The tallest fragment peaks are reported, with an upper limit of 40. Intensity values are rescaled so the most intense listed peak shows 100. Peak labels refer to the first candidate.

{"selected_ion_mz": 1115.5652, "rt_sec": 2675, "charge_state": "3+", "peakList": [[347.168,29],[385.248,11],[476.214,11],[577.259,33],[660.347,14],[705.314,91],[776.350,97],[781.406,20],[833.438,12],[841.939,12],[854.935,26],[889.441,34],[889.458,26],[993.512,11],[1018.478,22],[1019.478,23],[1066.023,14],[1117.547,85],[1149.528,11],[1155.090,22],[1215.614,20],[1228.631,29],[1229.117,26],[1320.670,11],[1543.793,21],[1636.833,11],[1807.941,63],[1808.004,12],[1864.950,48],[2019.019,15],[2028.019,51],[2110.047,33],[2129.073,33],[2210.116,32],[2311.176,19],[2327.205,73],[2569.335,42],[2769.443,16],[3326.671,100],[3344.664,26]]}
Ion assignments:
347.168	y(3) +DGR
476.214	y(4) +E
577.259	y(5) +T
705.314	y(6) +Q
776.350	y(7) +A
889.441	y(8) +I
1018.478	y(9) +E
1117.547	y(10) +V
1636.833	y(15)
1155.090	y(22)(2+)
385.248	b(4)
781.406	b(17)(2+)
854.935	b(18)(2+) +F
1807.941	b(19) +V
1864.950	b(20) +G
2028.019	b(21) +Y
2129.073	b(22) +T
2327.205	b(24) +VV
1228.631	b(25)(2+) +E
2569.335	b(26) +I
1320.670	b(27)(2+) +A
1543.793	b(17)-H2O
2210.116	b(23)-H2O
3344.664	prec
1019.478	y(9) M+1
Putative IDs:
1) TVLAPTSAHGTNPATAAFVGYTVVEIAQTEDGR	0.99
Modifications: none
Elemental formula: C146H230N40O50
Share of listed intensity explained: 74%
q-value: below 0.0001
Protein: Probable glycine dehydrogenase (decarboxylating) subunit 2 (gcvPB, Q9A354)
Protein positions: 188-220
Order not fixed by the main ion series: T1-A4, P5-T11, N12-A17, D31-R33

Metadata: The specimen is from Caulobacter vibrioides NA1000. The sample: strain: NA1000; material: whole cells. Proteolysis: trypsin. Instrument: timsTOF Pro.